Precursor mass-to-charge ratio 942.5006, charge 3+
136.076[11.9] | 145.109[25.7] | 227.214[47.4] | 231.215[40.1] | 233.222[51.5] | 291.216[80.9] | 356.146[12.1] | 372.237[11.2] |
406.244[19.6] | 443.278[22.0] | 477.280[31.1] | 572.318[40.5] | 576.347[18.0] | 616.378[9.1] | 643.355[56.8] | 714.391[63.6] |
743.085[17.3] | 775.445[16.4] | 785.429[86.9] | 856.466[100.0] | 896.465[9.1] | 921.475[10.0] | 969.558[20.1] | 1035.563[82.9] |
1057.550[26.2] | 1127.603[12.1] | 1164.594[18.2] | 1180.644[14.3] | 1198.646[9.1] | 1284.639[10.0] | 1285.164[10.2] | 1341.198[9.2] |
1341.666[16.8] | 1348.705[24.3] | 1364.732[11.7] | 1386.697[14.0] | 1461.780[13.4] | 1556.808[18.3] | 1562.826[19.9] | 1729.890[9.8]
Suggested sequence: no reliable match

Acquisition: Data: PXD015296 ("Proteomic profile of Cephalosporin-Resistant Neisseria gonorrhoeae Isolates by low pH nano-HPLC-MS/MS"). In terms of species, the sample is from Neisseria gonorrhoeae. The study compares the whole-cell proteomes of three extended-spectrum cephalosporin-resistant Neisseria gonorrhoeae clinical isolates with the susceptible reference strain ATCC 49226 to explore resistance mechanisms. All four strains were labelled with iTRAQ 4plex, mixed, and fractionated by high-pH reversed-phase chromatography before low-pH nano-LC-MS/MS. Conditions of this sample: material: cells; medium: GC agar; time: 20 h growth; extract: whole-cell lysate, tryptic peptides; itraq channels: reference strain ATCC 49226 (114) and three cephalosporin-resistant clinical isolates (115, 116, 117). The digestion used trypsin. The experiment used Q Exactive as its mass spectrometer.